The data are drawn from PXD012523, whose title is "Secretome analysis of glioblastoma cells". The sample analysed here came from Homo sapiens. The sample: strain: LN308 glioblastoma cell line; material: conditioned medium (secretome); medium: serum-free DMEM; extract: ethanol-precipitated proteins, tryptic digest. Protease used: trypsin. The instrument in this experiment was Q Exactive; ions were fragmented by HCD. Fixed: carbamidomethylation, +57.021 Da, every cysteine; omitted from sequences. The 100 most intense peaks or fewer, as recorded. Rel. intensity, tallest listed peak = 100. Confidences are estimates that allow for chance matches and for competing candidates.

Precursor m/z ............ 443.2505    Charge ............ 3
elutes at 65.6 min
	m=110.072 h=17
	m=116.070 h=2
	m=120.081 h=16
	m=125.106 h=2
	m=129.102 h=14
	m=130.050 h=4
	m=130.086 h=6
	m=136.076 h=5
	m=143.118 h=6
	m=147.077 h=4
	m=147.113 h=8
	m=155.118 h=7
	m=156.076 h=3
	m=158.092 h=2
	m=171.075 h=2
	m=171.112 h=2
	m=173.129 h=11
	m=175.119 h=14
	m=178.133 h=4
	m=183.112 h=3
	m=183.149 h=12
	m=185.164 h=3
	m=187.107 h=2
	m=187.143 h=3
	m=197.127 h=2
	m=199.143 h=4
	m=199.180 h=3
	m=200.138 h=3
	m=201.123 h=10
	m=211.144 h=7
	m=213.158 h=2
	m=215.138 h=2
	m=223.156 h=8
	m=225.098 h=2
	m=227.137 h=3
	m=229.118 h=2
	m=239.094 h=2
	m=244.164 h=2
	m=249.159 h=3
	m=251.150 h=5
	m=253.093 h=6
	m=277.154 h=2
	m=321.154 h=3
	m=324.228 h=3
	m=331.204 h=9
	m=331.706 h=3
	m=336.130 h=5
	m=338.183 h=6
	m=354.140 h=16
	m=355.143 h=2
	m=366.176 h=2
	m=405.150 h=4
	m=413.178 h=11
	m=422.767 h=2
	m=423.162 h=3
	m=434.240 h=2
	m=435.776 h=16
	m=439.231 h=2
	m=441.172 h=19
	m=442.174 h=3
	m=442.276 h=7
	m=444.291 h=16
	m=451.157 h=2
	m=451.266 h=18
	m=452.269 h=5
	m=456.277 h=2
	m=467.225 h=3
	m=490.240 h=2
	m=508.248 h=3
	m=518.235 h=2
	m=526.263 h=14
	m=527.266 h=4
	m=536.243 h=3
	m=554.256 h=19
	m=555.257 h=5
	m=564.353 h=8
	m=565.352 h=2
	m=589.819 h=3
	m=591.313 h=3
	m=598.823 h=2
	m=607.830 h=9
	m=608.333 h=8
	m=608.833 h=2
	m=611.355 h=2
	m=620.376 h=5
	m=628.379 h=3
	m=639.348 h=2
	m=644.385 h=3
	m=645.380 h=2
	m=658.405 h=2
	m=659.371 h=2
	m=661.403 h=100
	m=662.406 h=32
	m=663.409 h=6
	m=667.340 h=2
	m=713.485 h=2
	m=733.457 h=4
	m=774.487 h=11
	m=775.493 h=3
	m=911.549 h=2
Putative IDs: {"LSTDHIPILYR": "99%"}
Precursor error: +0.1 ppm | Explained intensity: 68% | Bond coverage: 9 of 10 | Protein match: Glutamine--fructose-6-phosphate aminotransferase [isomerizing] 1 (GFPT1, Q06210) | Location: 217-227 | Protein's organism: Homo sapiens
Annotation: 175.119 is y(1), 338.183 is y(2), 451.266 is y(3), 564.353 is y(4), 661.403 is y(5), 331.204 is y(5)++, 774.487 is y(6), 911.549 is y(7), 456.277 is y(7)++, 607.830 is y(10)++, 201.123 is b(2), 554.256 is b(5), 667.340 is b(6), 158.092 is y(1)-NH3, 321.154 is y(2)-NH3, 434.240 is y(3)-NH3, 598.823 is y(10)-H2O++, 183.112 is b(2)-H2O, 536.243 is b(5)-H2O, 173.129 is a(2), 526.263 is a(5), 639.348 is a(6), 183.149 is internal IP-CO, 211.144 is internal IP, 223.156 is internal HI-CO, 225.098 is internal DH-CO, 249.159 is internal LY-CO, 251.150 is internal HI, 253.093 is internal DH, 277.154 is internal LY, 324.228 is internal IPI, 336.130 is internal TDH-H2O, 354.140 is internal TDH, 366.176 is internal DHI, 441.172 is internal STDH, 467.225 is internal TDHI, 110.072 is imm H, 136.076 is imm Y, 331.706 is y(5)++ isotope, 355.143 is internal TDH isotope, 442.174 is internal STDH isotope, 452.269 is y(3) isotope, 527.266 is a(5) isotope, 555.257 is b(5) isotope, 565.352 is y(4) isotope, 608.333 is y(10)++ isotope, 608.833 is y(10)++ 2nd isotope, 662.406 is y(5) isotope, 663.409 is y(5) 2nd isotope, 775.493 is y(6) isotope